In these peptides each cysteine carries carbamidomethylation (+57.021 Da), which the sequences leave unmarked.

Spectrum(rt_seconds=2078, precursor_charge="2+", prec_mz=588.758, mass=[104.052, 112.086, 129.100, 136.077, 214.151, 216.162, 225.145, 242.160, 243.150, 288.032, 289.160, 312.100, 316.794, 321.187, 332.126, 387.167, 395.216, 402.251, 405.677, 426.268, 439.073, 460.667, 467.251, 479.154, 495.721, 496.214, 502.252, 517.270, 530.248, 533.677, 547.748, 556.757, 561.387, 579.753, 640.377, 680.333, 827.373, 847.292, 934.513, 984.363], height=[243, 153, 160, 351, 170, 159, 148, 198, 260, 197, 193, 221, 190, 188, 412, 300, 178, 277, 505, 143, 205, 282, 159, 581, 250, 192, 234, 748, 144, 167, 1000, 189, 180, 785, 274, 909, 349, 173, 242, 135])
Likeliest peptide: EGYM[Oxidation]YDLNR
Estimated probability: 90%
Monoisotopic mass: 1175.4917 Da; Bonds covered: 6 of 8; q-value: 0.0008; Protein match: Cytochrome B (petD, I3R2N7); Residues: 246-254; Taxon: Haloferax mediterranei
Marked peaks: 104.052 imm M, 112.086 imm R-NH3, 136.077 imm Y, 289.160 y2, 332.126 b3-H2O, 402.251 y3, 405.677 y6-NH3²⁺, 479.154 b4-H2O, 495.721 y7²⁺, 517.270 y4, 579.753 precursor-H2O²⁺, 680.333 y5, 827.373 y6, 984.363 b8-H2O

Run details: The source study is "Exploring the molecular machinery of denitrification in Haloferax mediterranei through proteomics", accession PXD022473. Sample from Haloferax mediterranei ATCC 33500. The study characterises the membrane proteome of the haloarchaeon Haloferax mediterranei grown anaerobically with nitrate (denitrifying conditions). Membranes were solubilised with Triton X-100 into micelles, which were enriched for denitrification enzymes by two anion-exchange chromatography steps, and the crude extract and eluates were analysed by LC-MS/MS. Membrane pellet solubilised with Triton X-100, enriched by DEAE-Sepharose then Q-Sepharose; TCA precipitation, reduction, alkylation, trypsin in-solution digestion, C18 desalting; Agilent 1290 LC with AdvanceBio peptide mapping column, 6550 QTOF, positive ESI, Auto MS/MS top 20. Conditions of this sample: strain: R-4 (ATCC 33500); material: membrane fraction (detergent micelles); genotype: wild type; treatment: anaerobic with 50 mM nitrate (denitrifying); time: 6 days anaerobic incubation; medium: 20% salt water with 0.5% yeast extract; extract: Triton X-100 solubilised membrane proteins; method: reversed-phase peptide LC, positive ESI QTOF, Auto MS/MS. The peptides come from proteins digested with trypsin. For these spectra the fragmentation method was CID.